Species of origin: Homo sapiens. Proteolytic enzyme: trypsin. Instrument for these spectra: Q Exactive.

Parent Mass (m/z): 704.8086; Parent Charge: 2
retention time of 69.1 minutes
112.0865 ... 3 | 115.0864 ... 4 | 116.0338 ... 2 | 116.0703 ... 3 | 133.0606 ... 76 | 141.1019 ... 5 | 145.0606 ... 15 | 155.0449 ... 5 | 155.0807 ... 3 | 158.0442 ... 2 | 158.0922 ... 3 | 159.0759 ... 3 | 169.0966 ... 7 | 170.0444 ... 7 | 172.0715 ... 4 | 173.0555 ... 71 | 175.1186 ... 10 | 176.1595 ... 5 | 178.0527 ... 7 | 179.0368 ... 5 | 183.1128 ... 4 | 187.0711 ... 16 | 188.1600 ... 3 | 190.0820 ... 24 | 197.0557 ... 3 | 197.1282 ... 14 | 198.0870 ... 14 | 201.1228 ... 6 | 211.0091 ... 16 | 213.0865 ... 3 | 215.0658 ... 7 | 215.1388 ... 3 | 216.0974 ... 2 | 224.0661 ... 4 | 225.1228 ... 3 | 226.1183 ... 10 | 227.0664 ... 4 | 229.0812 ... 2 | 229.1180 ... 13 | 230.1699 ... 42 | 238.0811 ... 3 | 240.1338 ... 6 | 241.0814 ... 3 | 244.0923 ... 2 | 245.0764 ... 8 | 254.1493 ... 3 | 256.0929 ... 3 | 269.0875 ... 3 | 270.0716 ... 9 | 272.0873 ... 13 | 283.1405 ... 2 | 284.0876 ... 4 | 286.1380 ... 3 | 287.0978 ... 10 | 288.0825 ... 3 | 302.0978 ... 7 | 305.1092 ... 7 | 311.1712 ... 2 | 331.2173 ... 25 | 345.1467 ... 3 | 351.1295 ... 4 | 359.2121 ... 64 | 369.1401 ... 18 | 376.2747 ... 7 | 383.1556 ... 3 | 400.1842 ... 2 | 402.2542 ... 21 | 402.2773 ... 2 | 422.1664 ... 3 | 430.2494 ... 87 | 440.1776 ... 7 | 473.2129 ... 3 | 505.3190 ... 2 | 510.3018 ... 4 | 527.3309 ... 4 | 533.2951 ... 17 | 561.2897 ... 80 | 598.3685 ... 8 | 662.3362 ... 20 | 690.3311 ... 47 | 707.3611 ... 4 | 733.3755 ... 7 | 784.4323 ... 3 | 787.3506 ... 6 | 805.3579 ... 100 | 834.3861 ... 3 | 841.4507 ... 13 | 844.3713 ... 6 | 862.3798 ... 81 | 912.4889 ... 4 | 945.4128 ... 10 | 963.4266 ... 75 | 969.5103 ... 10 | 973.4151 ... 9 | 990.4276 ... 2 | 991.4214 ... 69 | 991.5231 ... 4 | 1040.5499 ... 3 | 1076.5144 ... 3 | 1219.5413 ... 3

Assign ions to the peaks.
116.0338: y1-NH3, 133.0606: y1, 159.0759: internal-GE-CO, 172.0715: y2-H2O, 173.0555: y2-NH3, 187.0711: internal-GE, 190.0820: y2, 201.1228: internal-ID-CO, 227.0664: internal-ED-H2O, 229.1180: internal-ID, 230.1699: tag ion, 245.0764: internal-ED, 284.0876: internal-EDG-H2O, 286.1380: internal-IDG, 287.0978: y3-H2O, 288.0825: y3-NH3, 302.0978: internal-EDG, 305.1092: y3, 331.2173: a1, 359.2121: b1, 400.1842: y4-H2O, 402.2542: a2, 430.2494: b2, 533.2951: a3, 561.2897: b3, 662.3362: a4, 690.3311: b4, 787.3506: b5-H2O, 805.3579: b5, 834.3861: a6, 844.3713: b6-H2O, 862.3798: b6, 963.4266: a7, 973.4151: b7-H2O, 991.4214: b7, 1219.5413: b9

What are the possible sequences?
(tmt)-EAMEDGEIDGN (0.99)